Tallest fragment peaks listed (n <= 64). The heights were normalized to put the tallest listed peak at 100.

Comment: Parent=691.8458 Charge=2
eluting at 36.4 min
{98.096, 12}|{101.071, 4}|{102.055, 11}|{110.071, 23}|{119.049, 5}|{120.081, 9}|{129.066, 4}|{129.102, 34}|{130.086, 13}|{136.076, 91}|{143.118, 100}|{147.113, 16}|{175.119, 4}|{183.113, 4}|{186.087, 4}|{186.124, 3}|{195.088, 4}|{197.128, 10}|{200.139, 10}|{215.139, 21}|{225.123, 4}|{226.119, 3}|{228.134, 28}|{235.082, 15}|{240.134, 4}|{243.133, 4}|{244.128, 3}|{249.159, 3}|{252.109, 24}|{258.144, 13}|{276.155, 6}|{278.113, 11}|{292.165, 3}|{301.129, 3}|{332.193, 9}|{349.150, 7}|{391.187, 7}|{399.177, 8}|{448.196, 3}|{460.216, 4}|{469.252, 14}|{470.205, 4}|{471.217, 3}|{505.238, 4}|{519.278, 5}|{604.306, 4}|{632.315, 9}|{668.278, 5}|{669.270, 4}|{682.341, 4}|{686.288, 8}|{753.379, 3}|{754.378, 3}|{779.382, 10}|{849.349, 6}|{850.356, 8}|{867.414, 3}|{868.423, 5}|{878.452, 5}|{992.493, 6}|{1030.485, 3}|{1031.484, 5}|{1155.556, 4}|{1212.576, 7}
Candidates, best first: {"(cam)-LGYNVFYHGQK": 0.90}
Modifications: carbamidomethylation on the N-terminus | Monoisotopic mass: 1381.6779 Da | Precursor mass error: -0.6 ppm | Bonds covered: 9 of 10 | Protein: Exodeoxyribonuclease III (xthA, P09030) | Species: Escherichia coli | Precursor neutral mass: 1381.677 Da
Fragment matches:
m/z 147.113: y1
m/z 332.193: y3
m/z 469.252: y4
m/z 632.315: y5
m/z 779.382: y6
m/z 878.452: y7
m/z 992.493: y8
m/z 1155.556: y9
m/z 1212.576: y10
m/z 228.134: b2
m/z 505.238: b4
m/z 604.306: b5
m/z 129.102: y1-H2O
m/z 130.086: y1-NH3
m/z 258.144: y2-NH3
m/z 143.118: a1
m/z 200.139: a2
m/z 186.087: internal GQ
m/z 195.088: internal HG
m/z 278.113: internal YN
m/z 301.129: internal YH
m/z 448.196: internal FYH
m/z 101.071: Q immonium
m/z 110.071: H immonium
m/z 120.081: F immonium
m/z 136.076: Y immonium

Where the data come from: Species sampled: Escherichia coli. The enzyme used for digestion was trypsin. Instrument: Q Exactive; fragmentation: HCD.